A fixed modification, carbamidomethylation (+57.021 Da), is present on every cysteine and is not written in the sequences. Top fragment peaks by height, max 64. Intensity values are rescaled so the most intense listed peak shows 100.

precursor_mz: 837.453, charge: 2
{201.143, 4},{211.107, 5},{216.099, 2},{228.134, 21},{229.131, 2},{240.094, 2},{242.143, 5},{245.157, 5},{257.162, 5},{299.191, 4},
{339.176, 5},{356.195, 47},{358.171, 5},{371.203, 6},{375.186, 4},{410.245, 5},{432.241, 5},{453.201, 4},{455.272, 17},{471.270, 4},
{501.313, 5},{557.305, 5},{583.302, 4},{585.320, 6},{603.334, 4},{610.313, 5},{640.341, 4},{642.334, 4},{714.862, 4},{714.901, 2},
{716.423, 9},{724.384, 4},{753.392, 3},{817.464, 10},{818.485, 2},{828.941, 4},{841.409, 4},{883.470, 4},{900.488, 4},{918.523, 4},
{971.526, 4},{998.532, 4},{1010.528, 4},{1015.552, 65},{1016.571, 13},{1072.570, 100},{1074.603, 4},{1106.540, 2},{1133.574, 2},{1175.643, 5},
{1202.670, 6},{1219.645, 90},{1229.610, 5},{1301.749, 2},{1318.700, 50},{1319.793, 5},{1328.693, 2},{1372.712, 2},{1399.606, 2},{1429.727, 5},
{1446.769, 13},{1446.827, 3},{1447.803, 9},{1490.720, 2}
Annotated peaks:
501.313 y4
817.464 y7
1015.552 y9
1072.570 y10
1219.645 y11
610.313 y11++
1318.700 y12
1446.769 y13
228.134 b2
356.195 b3
257.162 y2-NH3
371.203 y3-NH3
900.488 y8-H2O
998.532 y9-NH3
1429.727 y13-NH3
211.107 b2-NH3
642.334 b6-NH3
828.941 precursor-NH3++
216.099 int. TN
Candidate peptides:
1) NIQVFGPTTNTLNVR | 99%
Formula: C73H120N22O23
Share of listed intensity explained: 69%
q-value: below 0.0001
Neutral mass: 1672.891 Da
Residues whose order the peaks leave open: N1-I2, P7-T8, T9-T11, L12-R15

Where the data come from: The sample was obtained from Oncorhynchus mykiss. Experimental condition: material: posterior intestinal mucosa; treatment: mock exposure (sterile tryptic soya broth); time: 3 days post exposure; extract: FASP tryptic digest. Cleavage enzyme: trypsin. Data were collected on TripleTOF 5600.